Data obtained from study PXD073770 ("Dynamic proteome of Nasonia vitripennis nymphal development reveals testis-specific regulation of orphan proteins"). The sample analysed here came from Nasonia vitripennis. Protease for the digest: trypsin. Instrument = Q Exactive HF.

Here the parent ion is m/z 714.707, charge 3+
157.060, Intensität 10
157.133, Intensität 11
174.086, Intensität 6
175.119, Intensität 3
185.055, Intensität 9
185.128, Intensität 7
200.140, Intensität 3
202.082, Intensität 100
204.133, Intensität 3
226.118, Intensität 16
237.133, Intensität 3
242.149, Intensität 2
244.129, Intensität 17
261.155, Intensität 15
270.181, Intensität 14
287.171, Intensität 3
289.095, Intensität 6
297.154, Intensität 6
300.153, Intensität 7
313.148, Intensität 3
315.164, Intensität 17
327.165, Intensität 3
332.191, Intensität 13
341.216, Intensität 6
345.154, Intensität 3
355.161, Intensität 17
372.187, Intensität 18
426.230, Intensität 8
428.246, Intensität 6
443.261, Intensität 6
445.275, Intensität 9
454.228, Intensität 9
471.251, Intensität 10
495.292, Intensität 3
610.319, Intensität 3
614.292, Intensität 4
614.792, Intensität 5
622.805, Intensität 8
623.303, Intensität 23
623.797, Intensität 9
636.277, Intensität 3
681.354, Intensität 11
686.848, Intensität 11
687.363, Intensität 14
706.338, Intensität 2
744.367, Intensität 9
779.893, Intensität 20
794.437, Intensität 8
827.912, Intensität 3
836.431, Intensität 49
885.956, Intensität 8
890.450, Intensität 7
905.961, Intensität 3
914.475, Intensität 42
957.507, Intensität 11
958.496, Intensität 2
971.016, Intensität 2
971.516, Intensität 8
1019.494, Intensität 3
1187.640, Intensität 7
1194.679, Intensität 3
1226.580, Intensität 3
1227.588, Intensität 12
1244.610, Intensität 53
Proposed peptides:
1. SNIGVLADKPQETNTELANK: firm, 99%
Modified residues: none
Monoisotopic mass: 2141.0964 Da
Intensity explained: 79%
Protein: Macro domain-containing protein (100117741, A0A7M7HFR1)
Position in protein: 90-109
Observed mass: 2141.099 Da
Residues the ladder does not order: S1-N2, P10-Q11, T13-E16, N19-K20
What each peak is: 261.155 y2 | 332.191 y3 | 445.275 y4 | 890.450 y8 | 1019.494 y9 | 1244.610 y11 | 622.805 y11++ | 686.848 y12++ | 744.367 y13++ | 779.893 y14++ | 836.431 y15++ | 885.956 y16++ | 914.475 y17++ | 971.016 y18++ | 202.082 b2 | 315.164 b3 | 372.187 b4 | 471.251 b5 | 905.961 b17++ | 244.129 y2-NH3 | 428.246 y4-NH3 | 1226.580 y11-H2O | 1227.588 y11-NH3 | 614.292 y11-NH3++ | 827.912 y15-NH3++ | 185.055 b2-NH3 | 297.154 b3-H2O | 355.161 b4-NH3 | 454.228 b5-NH3 | 174.086 a2 | 287.171 a3 | 443.261 a5 | 157.133 internal LA-CO | 185.128 internal LA | 226.118 internal PQ | 270.181 internal IGV | 300.153 internal LAD | 341.216 internal GVLA | 614.792 y11-NH3++ isotope